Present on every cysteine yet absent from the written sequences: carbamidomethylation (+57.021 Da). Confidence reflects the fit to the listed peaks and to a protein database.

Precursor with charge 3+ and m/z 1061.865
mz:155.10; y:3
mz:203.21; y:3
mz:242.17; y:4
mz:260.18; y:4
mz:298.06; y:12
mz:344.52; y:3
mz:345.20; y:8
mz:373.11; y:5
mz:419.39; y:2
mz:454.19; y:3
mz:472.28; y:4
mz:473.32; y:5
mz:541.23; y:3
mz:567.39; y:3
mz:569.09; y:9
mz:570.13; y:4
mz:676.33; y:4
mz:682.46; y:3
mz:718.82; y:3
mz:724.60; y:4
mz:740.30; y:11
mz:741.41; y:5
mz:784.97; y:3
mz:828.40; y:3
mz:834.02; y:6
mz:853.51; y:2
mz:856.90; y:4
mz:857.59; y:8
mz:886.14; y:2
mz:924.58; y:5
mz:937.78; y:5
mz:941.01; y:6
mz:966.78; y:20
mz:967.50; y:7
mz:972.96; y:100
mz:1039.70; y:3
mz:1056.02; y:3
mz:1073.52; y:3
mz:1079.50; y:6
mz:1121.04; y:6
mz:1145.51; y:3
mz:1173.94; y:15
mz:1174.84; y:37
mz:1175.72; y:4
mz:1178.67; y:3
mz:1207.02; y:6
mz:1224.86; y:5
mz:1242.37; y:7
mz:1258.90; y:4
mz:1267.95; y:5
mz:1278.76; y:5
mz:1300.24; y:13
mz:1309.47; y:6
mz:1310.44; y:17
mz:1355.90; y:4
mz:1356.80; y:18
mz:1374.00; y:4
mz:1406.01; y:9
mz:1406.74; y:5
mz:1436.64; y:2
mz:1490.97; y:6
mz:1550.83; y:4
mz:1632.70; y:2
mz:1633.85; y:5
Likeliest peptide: TTGIVLDAGDGVTHN[Deamidated]VPVYEGYALPHAIM[Oxidation]R (confidence 50%); TTGIVLDAGDGVTHN[Deamidated]VPVYEGYALP[Oxidation]HAIMR (confidence 5%); something unlisted (confidence 45%)
Measured neutral mass: 3182.573 Da
Ions assigned (first sequence): 203.21: b2; 242.17: b3-H2O; 260.18: b3; 373.11: b4; 454.19: b5-H2O; 472.28: b5; 567.39: b6-H2O; 682.46: b7-H2O; 740.30: y6; 741.41: y6 13C; 828.40: b9; 853.51: y7; 924.58: y8; 1056.02: precursor-H2O³⁺; 1121.04: y20²⁺; 1178.67: y21²⁺; 1207.02: y22²⁺; 1300.24: y24²⁺; 1356.80: y25²⁺; 1406.01: y26²⁺; 1436.64: y12; 1632.70: y14

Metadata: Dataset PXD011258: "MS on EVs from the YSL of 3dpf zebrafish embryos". Material from Danio rerio was analysed. Sample conditions: material: extracellular vesicles. Proteins were subjected to digestion with trypsin. Setup: LTQ Orbitrap, HCD. Fragments were measured at unit resolution, so match them within 0.5 m/z.